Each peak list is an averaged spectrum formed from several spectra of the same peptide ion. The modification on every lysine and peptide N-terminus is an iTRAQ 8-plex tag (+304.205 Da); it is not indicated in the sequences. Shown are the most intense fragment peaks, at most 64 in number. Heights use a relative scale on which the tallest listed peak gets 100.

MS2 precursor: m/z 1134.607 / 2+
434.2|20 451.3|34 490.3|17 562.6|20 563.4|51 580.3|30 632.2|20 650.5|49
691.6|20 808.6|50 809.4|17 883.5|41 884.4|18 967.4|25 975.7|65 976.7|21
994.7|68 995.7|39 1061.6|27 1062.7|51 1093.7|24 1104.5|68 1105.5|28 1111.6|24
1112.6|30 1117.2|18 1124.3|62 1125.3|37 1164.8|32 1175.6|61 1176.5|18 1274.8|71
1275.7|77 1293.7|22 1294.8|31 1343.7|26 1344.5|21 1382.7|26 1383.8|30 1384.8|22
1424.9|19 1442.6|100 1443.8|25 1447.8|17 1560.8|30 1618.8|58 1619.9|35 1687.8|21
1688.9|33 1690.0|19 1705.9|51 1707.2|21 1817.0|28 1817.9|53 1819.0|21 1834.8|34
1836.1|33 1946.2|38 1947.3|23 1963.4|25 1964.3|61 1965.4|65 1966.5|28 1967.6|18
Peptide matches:
* EESPVEEAVSVVEEK - 0.99
Modifications: only the fixed ones; Molecular formula: C84[13C]14H162N22[15N]2O36; Matched intensity: 52%; Protein match: Cytochrome c oxidase subunit 6b-1 (COX6B-1, Q9S7L9); Location: 54-68; Organism: Arabidopsis thaliana; Residues whose order the peaks leave open: P4-E6, S10-V11, V12-E13
Labelled peaks:
ion	m/z
b1	434.2
y1	451.3
b2	563.4
y2	580.3
b3-H2O	632.2
b3	650.5
y3-H2O	691.6
y4	808.6
y4 M+1	809.4
b6	975.7
b6 M+1	976.7
y6	994.7
y6 M+1	995.7
y7	1093.7
b7	1104.5
b7 M+1	1105.5
y8	1164.8
b8	1175.6
b8 M+1	1176.5
b9	1274.8
y9	1293.7
b10-H2O	1343.7
b10-H2O M+1	1344.5
y12	1618.8
y12 M+1	1619.9
b13	1688.9
b13 M+1	1690.0
y13	1705.9
y14-H2O	1817.0
b14	1817.9
b14 M+1	1819.0
y14	1834.8

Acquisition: The sample comes from Arabidopsis thaliana. The experiment used CID for fragmentation. Fragments were measured at unit resolution, so match them within 0.5 m/z.